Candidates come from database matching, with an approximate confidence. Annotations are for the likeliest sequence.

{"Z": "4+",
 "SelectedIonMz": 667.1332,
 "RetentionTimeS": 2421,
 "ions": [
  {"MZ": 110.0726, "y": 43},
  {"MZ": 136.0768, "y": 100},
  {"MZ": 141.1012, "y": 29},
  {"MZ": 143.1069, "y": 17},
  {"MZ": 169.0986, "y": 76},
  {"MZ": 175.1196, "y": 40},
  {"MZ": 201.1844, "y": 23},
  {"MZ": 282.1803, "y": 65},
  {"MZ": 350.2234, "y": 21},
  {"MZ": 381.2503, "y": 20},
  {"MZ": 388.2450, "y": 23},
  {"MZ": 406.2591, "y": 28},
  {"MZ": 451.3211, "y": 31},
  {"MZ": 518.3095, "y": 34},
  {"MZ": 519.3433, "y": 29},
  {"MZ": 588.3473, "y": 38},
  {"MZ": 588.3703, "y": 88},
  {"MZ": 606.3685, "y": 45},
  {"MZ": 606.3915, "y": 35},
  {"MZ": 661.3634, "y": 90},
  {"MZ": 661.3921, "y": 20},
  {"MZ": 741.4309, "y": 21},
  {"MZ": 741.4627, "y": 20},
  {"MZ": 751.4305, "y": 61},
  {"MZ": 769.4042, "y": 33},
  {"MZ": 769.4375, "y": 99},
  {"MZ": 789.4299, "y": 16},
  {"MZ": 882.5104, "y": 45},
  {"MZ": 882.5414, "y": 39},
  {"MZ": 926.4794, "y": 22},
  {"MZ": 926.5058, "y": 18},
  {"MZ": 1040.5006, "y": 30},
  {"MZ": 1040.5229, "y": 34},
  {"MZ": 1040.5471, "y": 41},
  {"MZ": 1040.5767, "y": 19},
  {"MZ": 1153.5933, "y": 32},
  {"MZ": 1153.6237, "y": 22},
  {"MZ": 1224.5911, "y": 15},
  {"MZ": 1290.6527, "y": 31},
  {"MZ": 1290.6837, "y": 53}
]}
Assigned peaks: 175.1196 is y1 +R | 661.3634 is y5 | 789.4299 is y6 +Q | 926.4794 is y7 +H | 1040.5229 is y8 +N | 1153.6237 is y9 +I | 1290.6837 is y10 +H | 406.2591 is b1 +(itraq8)-T | 519.3433 is b2 +L | 606.3685 is b3 +S | 769.4375 is b4 +Y | 882.5104 is b5 +L | 588.3703 is b3-H2O | 751.4305 is b4-H2O | 141.1012 is int(PA-CO) | 169.0986 is int(PA) | 282.1803 is int(LPA) | 381.2503 is int(PAIV) | 518.3095 is int(PAIVH) | 110.0726 is imm(H) | 136.0768 is imm(Y)
Possible identities:
- (itraq8)-TLSYLLPAIVHINHQPFLER - 99%
Modifications: an iTRAQ 8-plex tag on the N-terminus
Intensity explained: 67%
Protein's organism: Felis catus
Observed mass: 2664.504 Da

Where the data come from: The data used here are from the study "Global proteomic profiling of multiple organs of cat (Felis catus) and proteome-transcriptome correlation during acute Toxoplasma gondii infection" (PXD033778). The origin of the sample is Felis catus. Sample conditions: time: 7 days post-infection. Digestion protease: trypsin. Data were collected on TripleTOF 5600.